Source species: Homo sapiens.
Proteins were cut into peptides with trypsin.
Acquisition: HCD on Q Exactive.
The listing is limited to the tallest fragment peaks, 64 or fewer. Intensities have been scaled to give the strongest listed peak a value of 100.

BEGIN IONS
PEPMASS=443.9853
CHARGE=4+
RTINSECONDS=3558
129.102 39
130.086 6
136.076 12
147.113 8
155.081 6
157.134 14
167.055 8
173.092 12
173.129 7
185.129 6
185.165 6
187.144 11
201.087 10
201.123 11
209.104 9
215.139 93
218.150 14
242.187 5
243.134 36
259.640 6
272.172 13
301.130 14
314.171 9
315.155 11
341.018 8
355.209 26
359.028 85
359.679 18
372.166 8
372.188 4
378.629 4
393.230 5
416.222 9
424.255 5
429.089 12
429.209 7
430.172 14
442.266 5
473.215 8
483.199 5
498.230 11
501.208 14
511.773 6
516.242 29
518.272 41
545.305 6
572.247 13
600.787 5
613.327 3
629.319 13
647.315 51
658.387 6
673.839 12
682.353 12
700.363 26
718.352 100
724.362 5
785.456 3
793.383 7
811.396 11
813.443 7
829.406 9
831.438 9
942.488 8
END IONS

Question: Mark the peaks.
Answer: {"y1+": 147.113, "y2+": 218.150, "y3+": 355.209, "y4+": 518.272, "y4++": 259.640, "y5+": 647.315, "y6+": 718.352, "y6++": 359.679, "y7+": 831.438, "y7++": 416.222, "y13++": 673.839, "b2+": 243.134, "b3+": 314.171, "b10+": 942.488, "y1-H2O+": 129.102, "y1-NH3+": 130.086, "y2-NH3+": 201.123, "y5-H2O++": 315.155, "y12-H2O++": 600.787, "a2+": 215.139, "internal-AL-CO": 157.134, "internal-EA-CO": 173.092, "internal-AL": 185.129, "internal-EA": 201.087, "internal-HA": 209.104, "internal-LK": 242.187, "internal-YH": 301.130, "internal-YHA": 372.166, "internal-KEGG": 372.188, "internal-EYH": 430.172, "internal-EALK": 442.266, "internal-AEYH": 501.208, "imm. Y": 136.076}

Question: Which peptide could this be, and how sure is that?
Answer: LEALKEGGGSLAEYHAK 99%

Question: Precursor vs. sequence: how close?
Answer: That is an error of +0.9 ppm, since the calculated m/z is 443.9849.

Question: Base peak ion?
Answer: m/z 718.352 is labelled y6+, which refers to the last 6 residues (AEYHAK), charge 1+.

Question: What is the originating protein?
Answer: Apolipoprotein A-I (APOA1, P15497, Bos taurus), residues 201 to 217.